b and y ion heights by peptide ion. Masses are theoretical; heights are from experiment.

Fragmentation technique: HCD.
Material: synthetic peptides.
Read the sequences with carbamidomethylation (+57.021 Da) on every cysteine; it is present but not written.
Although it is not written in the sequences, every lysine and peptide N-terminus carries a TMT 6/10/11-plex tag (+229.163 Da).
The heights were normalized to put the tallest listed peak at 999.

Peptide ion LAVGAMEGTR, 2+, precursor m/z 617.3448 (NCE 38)
958.523 -> 50 [b8]
901.501 -> 100 [b7]
891.435 -> 290 [y9]
820.398 -> 100 [y8]
772.459 -> 160 [b6]
721.330 -> 170 [y7]
641.418 -> 360 [b5]
570.381 -> 140 [b4]
513.360 -> 180 [b3]
462.231 -> 30 [y4]
414.291 -> 320 [b2]
343.254 -> 350 [b1]
333.188 -> 360 [y3]
276.167 -> 30 [y2]
175.119 -> 999 [y1]

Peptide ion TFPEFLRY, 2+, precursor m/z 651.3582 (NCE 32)
971.499 -> 500 [y7]
964.534 -> 340 [b6]
851.450 -> 669 [b5]
824.430 -> 709 [y6]
727.377 -> 50 [y5]
704.382 -> 999 [b4]
598.335 -> 440 [y4]
560.821 -> 559 [b7(2+)]
478.286 -> 629 [b2]
338.182 -> 100 [y2]
331.218 -> 430 [b1]
182.081 -> 80 [y1]

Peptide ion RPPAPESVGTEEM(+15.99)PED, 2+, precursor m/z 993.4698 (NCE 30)
1626.799 -> 120 [b13]
1600.668 -> 30 [y15]
1479.764 -> 170 [b12]
1350.721 -> 90 [b11]
1335.526 -> 20 [y12]
1221.679 -> 30 [b10]
1120.631 -> 40 [b9]
1109.430 -> 20 [y10]
1063.610 -> 110 [b8]
964.541 -> 30 [b7]
926.951 -> 310 [b15(2+)]
923.330 -> 20 [y8]
877.509 -> 130 [b6]
862.430 -> 20 [b14(2+)]
813.903 -> 609 [b13(2+)]
740.386 -> 789 [b12(2+)]
675.864 -> 230 [b11(2+)]
651.414 -> 170 [b4]
636.218 -> 20 [y5]
611.343 -> 40 [b10(2+)]
560.819 -> 10 [b9(2+)]
532.309 -> 30 [b8(2+)]
507.176 -> 130 [y4]
483.324 -> 10 [b2]
386.271 -> 430 [b1]
360.140 -> 999 [y3]
263.087 -> 50 [y2]

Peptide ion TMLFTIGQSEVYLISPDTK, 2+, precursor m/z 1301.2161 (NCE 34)
1665.890 -> 114 [y13]
1599.829 -> 114 [b12]
1480.810 -> 114 [y11]
1436.766 -> 227 [b11]
1337.697 -> 136 [b10]
1264.735 -> 136 [y9]
1208.655 -> 91 [b9]
1165.667 -> 295 [y8]
1121.623 -> 182 [b8]
1002.603 -> 136 [y7]
993.564 -> 159 [b7]
936.543 -> 295 [b6]
889.519 -> 272 [y6]
823.459 -> 431 [b5]
776.435 -> 999 [y5]
722.411 -> 409 [b4]
689.403 -> 772 [y4]
575.342 -> 386 [b3]
477.323 -> 659 [y2]
462.258 -> 250 [b2]
376.276 -> 318 [y1]
331.218 -> 159 [b1]

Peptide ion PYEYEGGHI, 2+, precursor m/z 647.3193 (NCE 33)
1025.478 -> 999 [b7]
968.456 -> 200 [b6]
911.435 -> 240 [b5]
782.392 -> 190 [b4]
675.310 -> 50 [y6]
619.329 -> 170 [b3]
581.772 -> 809 [b8(2+)]
512.246 -> 60 [y5]
383.204 -> 240 [y4]
326.182 -> 140 [y3]
269.161 -> 549 [y2]

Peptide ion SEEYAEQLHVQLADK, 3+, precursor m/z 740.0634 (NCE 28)
1179.573 -> 390 [b8]
1066.489 -> 190 [b7]
1039.610 -> 100 [y7]
938.430 -> 110 [b6]
921.957 -> 170 [b14(2+)]
902.551 -> 430 [y6]
864.444 -> 160 [b13(2+)]
828.925 -> 270 [b12(2+)]
809.388 -> 140 [b5]
803.482 -> 699 [y5]
772.383 -> 470 [b11(2+)]
738.351 -> 70 [b4]
708.354 -> 649 [b10(2+)]
675.424 -> 440 [y4]
658.820 -> 999 [b9(2+)]
576.851 -> 60 [y8(2+)]
562.340 -> 400 [y3]
520.309 -> 260 [y7(2+)]
491.303 -> 210 [y2]
376.276 -> 290 [y1]

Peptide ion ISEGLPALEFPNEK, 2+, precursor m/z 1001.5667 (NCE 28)
1659.879 -> 50 [y13]
1626.858 -> 30 [b13]
1572.847 -> 10 [y12]
1497.815 -> 10 [b12]
1443.804 -> 90 [y11]
1386.783 -> 20 [y10]
1286.719 -> 150 [b10]
1273.699 -> 609 [y9]
1176.646 -> 30 [y8]
1139.651 -> 200 [b9]
1105.609 -> 80 [y7]
1010.608 -> 130 [b8]
897.524 -> 110 [b7]
863.482 -> 350 [y5]
826.487 -> 30 [b6]
729.434 -> 999 [b5]
716.414 -> 549 [y4]
693.895 -> 10 [y10(2+)]
637.353 -> 50 [y9(2+)]
619.361 -> 30 [y3]
616.350 -> 220 [b4]
559.329 -> 210 [b3]
505.318 -> 70 [y2]
430.286 -> 100 [b2]
376.276 -> 230 [y1]
343.254 -> 310 [b1]